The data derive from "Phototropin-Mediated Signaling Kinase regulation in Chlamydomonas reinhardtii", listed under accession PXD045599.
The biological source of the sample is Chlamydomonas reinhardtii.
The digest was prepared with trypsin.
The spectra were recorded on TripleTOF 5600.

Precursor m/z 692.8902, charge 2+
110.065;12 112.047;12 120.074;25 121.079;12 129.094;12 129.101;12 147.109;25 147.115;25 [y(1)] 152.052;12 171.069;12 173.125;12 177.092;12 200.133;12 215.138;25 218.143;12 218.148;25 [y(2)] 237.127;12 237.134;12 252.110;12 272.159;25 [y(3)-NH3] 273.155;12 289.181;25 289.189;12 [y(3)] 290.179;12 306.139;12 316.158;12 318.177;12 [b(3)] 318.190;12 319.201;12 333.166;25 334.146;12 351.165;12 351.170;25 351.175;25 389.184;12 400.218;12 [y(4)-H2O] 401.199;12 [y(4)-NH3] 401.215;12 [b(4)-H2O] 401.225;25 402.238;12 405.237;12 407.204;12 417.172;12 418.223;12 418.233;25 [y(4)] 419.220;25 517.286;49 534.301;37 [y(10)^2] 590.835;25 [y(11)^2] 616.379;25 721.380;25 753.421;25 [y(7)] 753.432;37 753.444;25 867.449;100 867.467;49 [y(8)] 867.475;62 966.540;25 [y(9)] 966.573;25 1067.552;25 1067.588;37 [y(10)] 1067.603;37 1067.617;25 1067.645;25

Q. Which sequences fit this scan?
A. FGITVNHVVEAAK (high)

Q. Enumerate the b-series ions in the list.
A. b3.

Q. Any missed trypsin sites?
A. It has none.

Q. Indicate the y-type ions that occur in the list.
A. y1, y2, y3, y4, y7, y8, y9, y10 and y11.